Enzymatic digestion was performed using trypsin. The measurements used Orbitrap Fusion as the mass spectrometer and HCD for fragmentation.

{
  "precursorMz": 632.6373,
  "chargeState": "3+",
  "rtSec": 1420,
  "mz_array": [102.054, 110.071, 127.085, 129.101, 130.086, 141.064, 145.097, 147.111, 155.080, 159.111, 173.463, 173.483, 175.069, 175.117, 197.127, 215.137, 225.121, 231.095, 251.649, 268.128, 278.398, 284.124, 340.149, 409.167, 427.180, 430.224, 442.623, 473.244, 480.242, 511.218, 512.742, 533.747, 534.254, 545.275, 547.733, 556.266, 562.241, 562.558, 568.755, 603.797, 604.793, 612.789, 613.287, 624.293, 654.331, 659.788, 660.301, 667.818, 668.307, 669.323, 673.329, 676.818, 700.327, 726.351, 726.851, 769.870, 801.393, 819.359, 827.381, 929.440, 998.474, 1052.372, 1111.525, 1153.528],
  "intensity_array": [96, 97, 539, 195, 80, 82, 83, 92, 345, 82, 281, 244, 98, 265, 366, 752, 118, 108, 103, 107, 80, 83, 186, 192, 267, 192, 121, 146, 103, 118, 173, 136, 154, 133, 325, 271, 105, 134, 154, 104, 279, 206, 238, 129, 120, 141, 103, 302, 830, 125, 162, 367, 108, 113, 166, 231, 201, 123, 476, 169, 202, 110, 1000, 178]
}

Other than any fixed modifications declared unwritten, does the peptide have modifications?
No, none.

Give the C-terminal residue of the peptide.
Residue: arginine (R).

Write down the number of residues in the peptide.
Its length is 16 residues.

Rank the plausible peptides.
#1 ELDSVQASHQQQNQQR (prob. 99%)

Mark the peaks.
y(11)-NH3²⁺ 668.307, a(2) 215.137, y(14)²⁺ 827.381, y(11)²⁺ 676.818, y(11)-H2O²⁺ 667.818, b(4)-H2O 427.180, y(1) 175.117, y(10)²⁺ isotope 613.287, y(13)²⁺ 769.870, y(10)²⁺ 612.789, y(6) 801.393, b(3)-H2O 340.149, y(9) 1153.528, y(7) 929.440, y(12)²⁺ isotope 726.851, y(5) 673.329, y(9)-NH3²⁺ 568.755, y(8)²⁺ 533.747, y(4) 545.275, b(2)-H2O 225.121, y(12)²⁺ 726.351, imm H 110.071, a(1) 102.054